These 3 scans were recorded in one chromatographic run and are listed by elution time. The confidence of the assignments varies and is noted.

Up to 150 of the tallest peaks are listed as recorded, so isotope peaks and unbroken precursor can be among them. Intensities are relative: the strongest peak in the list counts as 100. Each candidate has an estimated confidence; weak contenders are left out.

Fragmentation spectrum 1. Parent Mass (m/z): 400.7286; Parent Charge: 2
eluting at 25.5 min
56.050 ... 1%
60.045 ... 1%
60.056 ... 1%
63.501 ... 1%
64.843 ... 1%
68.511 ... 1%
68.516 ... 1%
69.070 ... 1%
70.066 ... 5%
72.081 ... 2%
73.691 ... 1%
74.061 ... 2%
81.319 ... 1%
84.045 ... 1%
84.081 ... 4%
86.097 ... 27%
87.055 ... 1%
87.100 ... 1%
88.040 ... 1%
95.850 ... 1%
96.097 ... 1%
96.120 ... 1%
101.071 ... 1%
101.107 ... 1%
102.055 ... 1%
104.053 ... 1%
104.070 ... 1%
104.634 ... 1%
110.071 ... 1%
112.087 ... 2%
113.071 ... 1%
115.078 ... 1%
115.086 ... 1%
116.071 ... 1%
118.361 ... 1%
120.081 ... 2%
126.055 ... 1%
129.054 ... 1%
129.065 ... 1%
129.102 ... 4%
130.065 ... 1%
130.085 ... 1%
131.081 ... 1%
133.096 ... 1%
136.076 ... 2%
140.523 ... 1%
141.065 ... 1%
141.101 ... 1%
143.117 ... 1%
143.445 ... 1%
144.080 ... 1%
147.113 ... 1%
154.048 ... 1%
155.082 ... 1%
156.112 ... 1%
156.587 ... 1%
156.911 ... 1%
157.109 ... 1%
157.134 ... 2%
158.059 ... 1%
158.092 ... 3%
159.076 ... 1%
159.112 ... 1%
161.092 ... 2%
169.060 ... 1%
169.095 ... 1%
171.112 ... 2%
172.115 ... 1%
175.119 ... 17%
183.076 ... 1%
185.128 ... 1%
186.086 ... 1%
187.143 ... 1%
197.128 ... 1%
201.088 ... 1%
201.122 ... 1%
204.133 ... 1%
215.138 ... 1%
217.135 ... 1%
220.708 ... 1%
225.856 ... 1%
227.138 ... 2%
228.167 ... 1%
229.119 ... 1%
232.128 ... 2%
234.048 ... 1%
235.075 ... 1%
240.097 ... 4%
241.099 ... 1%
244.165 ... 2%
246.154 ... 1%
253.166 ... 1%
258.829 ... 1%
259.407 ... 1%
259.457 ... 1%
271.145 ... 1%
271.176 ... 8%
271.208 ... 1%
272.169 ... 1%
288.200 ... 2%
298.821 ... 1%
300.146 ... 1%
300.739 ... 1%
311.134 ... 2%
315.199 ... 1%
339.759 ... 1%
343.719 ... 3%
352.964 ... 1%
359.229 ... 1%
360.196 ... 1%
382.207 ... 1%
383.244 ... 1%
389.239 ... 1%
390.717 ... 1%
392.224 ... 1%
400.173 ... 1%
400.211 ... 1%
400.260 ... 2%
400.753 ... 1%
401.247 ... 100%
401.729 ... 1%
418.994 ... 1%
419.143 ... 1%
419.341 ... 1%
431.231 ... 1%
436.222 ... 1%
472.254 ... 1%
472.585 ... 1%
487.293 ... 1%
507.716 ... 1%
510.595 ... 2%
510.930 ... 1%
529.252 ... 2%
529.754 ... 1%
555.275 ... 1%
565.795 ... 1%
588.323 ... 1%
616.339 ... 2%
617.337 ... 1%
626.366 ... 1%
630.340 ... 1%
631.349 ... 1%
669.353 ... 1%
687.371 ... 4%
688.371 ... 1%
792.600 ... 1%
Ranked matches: unknown

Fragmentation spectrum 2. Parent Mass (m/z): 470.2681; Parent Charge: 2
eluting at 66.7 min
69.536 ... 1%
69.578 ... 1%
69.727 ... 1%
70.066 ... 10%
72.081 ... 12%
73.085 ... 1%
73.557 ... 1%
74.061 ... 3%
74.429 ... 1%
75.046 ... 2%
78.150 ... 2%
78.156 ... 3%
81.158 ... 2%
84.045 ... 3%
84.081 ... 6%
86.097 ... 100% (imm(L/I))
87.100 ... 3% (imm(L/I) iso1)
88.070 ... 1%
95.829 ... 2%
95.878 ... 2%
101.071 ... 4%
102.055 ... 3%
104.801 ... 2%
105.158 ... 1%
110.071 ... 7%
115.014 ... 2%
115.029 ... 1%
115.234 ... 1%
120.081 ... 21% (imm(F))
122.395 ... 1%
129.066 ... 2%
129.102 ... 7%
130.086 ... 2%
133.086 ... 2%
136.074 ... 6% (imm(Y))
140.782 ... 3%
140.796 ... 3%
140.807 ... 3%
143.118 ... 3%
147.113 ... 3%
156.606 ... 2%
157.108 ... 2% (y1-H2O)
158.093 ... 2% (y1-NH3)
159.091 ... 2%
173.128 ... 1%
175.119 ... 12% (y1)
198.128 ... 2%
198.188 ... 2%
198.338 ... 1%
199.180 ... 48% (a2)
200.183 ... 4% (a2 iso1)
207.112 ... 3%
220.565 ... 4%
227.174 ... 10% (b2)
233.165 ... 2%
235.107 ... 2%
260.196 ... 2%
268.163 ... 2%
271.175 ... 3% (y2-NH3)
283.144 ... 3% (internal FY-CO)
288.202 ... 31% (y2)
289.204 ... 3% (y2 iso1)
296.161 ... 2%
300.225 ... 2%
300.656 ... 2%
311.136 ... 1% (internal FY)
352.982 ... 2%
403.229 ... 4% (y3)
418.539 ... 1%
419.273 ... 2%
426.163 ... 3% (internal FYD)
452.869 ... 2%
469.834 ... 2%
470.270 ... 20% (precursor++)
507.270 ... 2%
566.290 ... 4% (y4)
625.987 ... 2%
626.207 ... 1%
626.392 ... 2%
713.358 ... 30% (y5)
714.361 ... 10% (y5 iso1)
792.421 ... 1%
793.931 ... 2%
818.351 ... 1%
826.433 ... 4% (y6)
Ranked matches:
* LIFYDLR [fairly confident]
Mass error: -1.0 ppm

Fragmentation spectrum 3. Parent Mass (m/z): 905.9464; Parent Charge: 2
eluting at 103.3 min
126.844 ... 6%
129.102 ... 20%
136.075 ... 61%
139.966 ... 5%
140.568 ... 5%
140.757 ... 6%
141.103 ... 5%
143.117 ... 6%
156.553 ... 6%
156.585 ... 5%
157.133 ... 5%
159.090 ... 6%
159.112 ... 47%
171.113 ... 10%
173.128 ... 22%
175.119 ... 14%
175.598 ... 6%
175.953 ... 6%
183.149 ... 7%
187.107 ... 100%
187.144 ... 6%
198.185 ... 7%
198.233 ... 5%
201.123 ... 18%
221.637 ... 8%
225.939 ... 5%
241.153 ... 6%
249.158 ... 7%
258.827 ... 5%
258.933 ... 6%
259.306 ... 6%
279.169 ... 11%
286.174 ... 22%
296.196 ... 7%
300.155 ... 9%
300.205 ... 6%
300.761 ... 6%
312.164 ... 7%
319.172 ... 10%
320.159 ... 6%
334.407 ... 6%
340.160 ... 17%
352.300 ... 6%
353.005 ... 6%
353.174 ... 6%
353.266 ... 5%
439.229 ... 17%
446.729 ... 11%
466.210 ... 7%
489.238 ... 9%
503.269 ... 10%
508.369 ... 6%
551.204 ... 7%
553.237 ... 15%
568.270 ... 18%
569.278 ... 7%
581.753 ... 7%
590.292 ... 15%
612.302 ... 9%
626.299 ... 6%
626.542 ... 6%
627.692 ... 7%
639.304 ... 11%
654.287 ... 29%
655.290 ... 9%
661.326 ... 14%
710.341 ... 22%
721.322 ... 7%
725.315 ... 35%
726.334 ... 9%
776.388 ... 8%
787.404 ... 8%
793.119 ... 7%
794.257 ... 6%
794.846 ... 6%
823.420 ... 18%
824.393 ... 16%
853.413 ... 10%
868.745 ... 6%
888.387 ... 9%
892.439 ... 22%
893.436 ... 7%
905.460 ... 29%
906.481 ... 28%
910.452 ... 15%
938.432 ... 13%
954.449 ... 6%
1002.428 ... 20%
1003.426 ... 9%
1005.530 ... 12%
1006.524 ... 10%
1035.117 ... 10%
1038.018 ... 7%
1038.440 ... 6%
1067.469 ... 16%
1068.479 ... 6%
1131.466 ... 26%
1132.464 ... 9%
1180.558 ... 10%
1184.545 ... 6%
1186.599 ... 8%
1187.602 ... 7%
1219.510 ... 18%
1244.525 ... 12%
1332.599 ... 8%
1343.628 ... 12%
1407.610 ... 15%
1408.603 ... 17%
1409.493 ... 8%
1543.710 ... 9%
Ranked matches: no peptide assigned
Seems to contain ions of: SVVPGGGAVEAALSIYLENYATSM[Oxidation]GSR (3+), giving y1 at 175.119; b2 at 187.107; b3 at 286.174; y3 at 319.172; y4 at 466.210; y5 at 553.237; y6 at 654.287; y8 at 888.387; y9 at 1002.428; y10 at 1131.466

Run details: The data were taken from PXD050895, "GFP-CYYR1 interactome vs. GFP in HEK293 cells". Sample source (organism): Homo sapiens. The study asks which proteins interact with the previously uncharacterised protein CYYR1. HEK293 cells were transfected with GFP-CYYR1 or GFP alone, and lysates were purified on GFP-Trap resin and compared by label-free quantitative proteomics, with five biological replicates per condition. Sample details: strain: HEK293; material: cell lysate; extract: GFP-Trap affinity pull-down. The proteins were cleaved with trypsin. Instrument = Q Exactive HF-X; fragmentation = HCD.